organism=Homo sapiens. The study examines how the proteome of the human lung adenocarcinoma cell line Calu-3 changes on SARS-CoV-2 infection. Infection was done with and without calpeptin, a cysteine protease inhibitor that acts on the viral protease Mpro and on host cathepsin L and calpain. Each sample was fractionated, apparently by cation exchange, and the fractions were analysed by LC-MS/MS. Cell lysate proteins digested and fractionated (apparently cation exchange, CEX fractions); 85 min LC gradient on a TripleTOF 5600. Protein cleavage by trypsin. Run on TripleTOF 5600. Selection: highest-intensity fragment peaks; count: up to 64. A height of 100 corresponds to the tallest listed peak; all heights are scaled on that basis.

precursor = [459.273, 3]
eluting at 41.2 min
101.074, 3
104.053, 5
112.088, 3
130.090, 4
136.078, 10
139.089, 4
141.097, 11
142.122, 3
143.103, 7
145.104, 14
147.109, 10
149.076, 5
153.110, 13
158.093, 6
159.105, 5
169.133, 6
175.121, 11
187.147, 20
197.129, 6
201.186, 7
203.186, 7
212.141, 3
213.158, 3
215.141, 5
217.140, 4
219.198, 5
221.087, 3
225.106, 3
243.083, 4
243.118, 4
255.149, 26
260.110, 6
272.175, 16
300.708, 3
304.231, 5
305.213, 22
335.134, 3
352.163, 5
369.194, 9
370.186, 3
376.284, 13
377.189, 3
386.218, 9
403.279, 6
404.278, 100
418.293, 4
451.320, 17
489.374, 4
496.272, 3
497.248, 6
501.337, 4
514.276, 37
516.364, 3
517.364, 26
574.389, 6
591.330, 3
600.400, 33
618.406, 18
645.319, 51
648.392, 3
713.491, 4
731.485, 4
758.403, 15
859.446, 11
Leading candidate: (itraq8)-VITIMQNPR
How sure: 99%
Also possible: none found
Molecular formula: C53[13C]7H106N17[15N]O16S | Calculated mass: 1374.7960 Da | Explained intensity: 69% | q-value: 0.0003 | Protein: Small ribosomal subunit protein uS13 (RPS18, P62269) | Position in protein: 67-75
Fragment matches:
101.074, 3 ?
104.053, 5 Imm-M
112.088, 3 Imm-R-NH3
130.090, 4 ?
136.078, 10 ?
139.089, 4 ?
141.097, 11 ?
142.122, 3 ?
143.103, 7 ?
145.104, 14 ?
147.109, 10 ?
149.076, 5 ?
153.110, 13 ?
158.093, 6 y1-NH3
159.105, 5 ?
169.133, 6 ?
175.121, 11 y1
187.147, 20 internal IT-CO
197.129, 6 internal IT-H2O
201.186, 7 ?
203.186, 7 ?
212.141, 3 ?
213.158, 3 ?
215.141, 5 internal IT
217.140, 4 ?
219.198, 5 ?
221.087, 3 ?
225.106, 3 ?
243.083, 4 ?
243.118, 4 ?
255.149, 26 y2-NH3
260.110, 6 internal MQ
272.175, 16 y2
300.708, 3 ?
304.231, 5 ?
305.213, 22 whole tag
335.134, 3 ?
352.163, 5 ?
369.194, 9 y3-NH3
370.186, 3 ?
376.284, 13 a1
377.189, 3 ?
386.218, 9 y3
403.279, 6 ?
404.278, 100 b1
418.293, 4 ?
451.320, 17 ?
489.374, 4 a2
496.272, 3 ?
497.248, 6 y4-NH3
501.337, 4 ?
514.276, 37 y4
516.364, 3 ?
517.364, 26 b2
574.389, 6 ?
591.330, 3 ?
600.400, 33 b3-H2O
618.406, 18 b3
645.319, 51 y5
648.392, 3 ?
713.491, 4 b4-H2O
731.485, 4 b4
758.403, 15 y6
859.446, 11 y7